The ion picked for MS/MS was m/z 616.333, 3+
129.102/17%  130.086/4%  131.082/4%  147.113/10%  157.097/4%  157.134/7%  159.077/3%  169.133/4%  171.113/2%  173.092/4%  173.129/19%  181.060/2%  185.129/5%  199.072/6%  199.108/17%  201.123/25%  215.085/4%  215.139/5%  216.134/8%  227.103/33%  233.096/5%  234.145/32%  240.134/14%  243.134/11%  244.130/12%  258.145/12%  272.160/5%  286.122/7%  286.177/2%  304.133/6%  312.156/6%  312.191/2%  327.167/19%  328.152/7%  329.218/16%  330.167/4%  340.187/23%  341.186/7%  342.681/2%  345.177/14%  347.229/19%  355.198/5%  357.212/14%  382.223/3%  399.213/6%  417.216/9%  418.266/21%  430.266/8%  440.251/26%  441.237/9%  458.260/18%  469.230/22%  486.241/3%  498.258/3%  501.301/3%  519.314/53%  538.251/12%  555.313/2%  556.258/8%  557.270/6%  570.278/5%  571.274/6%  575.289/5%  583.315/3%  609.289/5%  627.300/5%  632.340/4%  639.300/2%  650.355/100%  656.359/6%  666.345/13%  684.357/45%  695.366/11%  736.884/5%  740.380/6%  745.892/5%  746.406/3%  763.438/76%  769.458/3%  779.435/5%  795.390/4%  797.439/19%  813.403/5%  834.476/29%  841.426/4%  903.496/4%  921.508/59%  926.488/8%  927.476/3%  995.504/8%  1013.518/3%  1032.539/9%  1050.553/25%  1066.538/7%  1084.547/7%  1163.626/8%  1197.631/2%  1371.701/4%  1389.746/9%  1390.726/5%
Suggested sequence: ISGVTPEIESAIMTALSK (confidence 99%)
Modifications: none | Theoretical neutral mass: 1845.9758 Da | Share of listed intensity explained: 88% | Precursor neutral mass: 1845.977 Da | Stretches of unproven order: I1-S2
Marked peaks: 650.355 is y6; 763.438 is y7; 921.508 is y9; 519.314 is y5; 684.357 is b7; 227.103 is int. PE; 234.145 is y2; 834.476 is y8; 440.251 is b5-H2O; 201.123 is b2; 1050.553 is y10; 340.187 is int. PEI; 469.230 is int. PEIE; 418.266 is y4; 347.229 is y3; 173.129 is a2; 797.439 is b8; 458.260 is b5; 199.108 is int. TP; 129.102 is y1-H2O; 329.218 is y3-H2O; 345.177 is int. SGVT; 240.134 is b3-H2O; 357.212 is b4; 666.345 is b7-H2O; 258.145 is b3; 244.130 is int. SGV; 243.134 is int. EI; 695.366 is y13++; 147.113 is y1; 441.237 is int. TPEI; 417.216 is int. AIMT; 1032.539 is y10-H2O; 216.134 is y2-H2O; 556.258 is int. PEIES; 1163.626 is y11; 430.266 is a5; 926.488 is b9; 995.504 is b10-H2O; 286.122 is int. MTA-H2O; 1084.547 is b11; 328.152 is int. TPE; 157.134 is int. AI-CO; 1066.538 is b11-H2O; 304.133 is int. MTA; 312.156 is int. IES-H2O; 656.359 is a7; 215.139 is int. EI-CO; 355.198 is int. GVTP; 233.096 is int. MT; 272.160 is int. SAI; 185.129 is int. AI; 745.892 is y14++; 627.300 is int. PEIESA; 779.435 is b8-H2O; 736.884 is y14-H2O++; 173.092 is int. TA; 130.086 is y1-NH3; 157.097 is int. GV; 131.082 is int. SA-CO; 632.340 is y6-H2O; 215.085 is int. MT-H2O; 330.167 is int. IES; 903.496 is y9-H2O; 159.077 is int. SA; 382.223 is y7++; 1013.518 is b10; 746.406 is y7-NH3; 501.301 is y5-H2O; 171.113 is int. TP-CO; 286.177 is int. TAL; 1197.631 is b12; 555.313 is b6

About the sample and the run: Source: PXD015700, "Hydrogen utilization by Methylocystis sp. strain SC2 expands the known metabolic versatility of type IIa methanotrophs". The specimen is from Methylocystis hydrogenophila. The sample: strain: SC2; material: cells. Proteins were cut into peptides with trypsin. Tandem mass spectra were obtained on Q Exactive.